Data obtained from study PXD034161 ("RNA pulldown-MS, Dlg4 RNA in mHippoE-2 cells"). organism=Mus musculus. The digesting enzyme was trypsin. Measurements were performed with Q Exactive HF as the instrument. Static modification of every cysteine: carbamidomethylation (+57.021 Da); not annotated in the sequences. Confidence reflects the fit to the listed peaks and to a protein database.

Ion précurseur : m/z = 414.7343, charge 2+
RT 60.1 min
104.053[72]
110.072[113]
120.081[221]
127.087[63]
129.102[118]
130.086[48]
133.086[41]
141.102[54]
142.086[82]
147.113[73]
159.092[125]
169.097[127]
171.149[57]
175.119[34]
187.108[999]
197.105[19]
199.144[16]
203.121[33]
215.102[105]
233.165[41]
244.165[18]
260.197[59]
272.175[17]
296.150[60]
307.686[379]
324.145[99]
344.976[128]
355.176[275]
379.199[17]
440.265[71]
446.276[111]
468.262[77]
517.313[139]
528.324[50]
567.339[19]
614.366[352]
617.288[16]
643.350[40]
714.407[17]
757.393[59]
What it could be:
#1 DVPAWLK | 0.99
Modified residues: none; Chemical formula: C40H61N9O10; Precursor mass error: -0.1 ppm; Share of listed intensity explained: 68%; Bonds covered: 5 of 6; Neutral mass: 827.454 Da
Annotation:
187.108,a2+
307.686,y5++
614.366,y5+
355.176,int(PAW)
517.313,y4+
169.097,int(PA)
159.092,W immonium
129.102,y1-H2O+
446.276,y3+
215.102,b2+
468.262,int(PAWL)
147.113,y1+
260.197,y2+
141.102,int(PA-CO)
130.086,y1-NH3+